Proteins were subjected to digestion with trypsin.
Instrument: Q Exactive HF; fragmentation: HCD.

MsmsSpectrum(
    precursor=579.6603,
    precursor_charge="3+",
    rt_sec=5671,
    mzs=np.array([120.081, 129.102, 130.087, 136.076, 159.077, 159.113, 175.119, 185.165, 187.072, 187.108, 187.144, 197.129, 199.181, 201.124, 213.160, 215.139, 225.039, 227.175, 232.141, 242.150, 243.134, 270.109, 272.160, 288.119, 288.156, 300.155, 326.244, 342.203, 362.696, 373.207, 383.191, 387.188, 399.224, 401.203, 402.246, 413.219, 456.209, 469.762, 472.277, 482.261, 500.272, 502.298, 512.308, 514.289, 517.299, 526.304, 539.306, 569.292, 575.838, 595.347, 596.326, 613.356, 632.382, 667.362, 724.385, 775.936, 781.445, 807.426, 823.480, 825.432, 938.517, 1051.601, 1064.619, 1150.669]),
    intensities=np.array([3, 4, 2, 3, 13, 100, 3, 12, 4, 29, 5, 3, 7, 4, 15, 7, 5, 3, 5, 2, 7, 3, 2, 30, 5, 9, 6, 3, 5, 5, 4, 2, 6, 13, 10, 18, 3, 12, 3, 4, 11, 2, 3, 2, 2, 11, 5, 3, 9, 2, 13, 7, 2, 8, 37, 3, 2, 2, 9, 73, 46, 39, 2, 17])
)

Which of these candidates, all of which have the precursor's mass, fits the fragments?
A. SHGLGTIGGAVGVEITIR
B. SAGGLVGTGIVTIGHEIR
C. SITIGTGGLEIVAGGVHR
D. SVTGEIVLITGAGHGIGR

SVTGEIVLITGAGHGIGR, candidate D.

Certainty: 0.99
Peak annotations:
ion	m/z
a2	159.113
y9	825.432
y10	938.517
y11	1051.601
y8	724.385
TGE internal	288.119
b2	187.108
y9 2+	413.219
y12	1150.669
IV internal	213.160
TG internal	159.077
TGEI internal	401.203
y6	596.326
y10 2+	469.762
IV-CO internal	185.165
y11 2+	526.304
y4	402.246
GEI internal	300.155
y12 2+	575.838
y7	667.362
EI internal	243.134
LI-CO internal	199.181
IT internal	215.139
GEIV internal	399.224
IVL internal	326.244
y2	232.141
b3	288.156
y8 2+	362.696
IT-CO internal	187.144
y5	539.306
GE internal	187.072
VT internal	201.124
y1	175.119
b5-H2O	456.209
LI internal	227.175
EIV internal	342.203
IT-H2O internal	197.129
y16 2+	775.936
TGE-H2O internal	270.109
b6-H2O	569.292
y13 2+	632.382
VTGE internal	387.188
b8-H2O	781.445
y9-H2O	807.426
y11-H2O 2+	517.299
ITG internal	272.160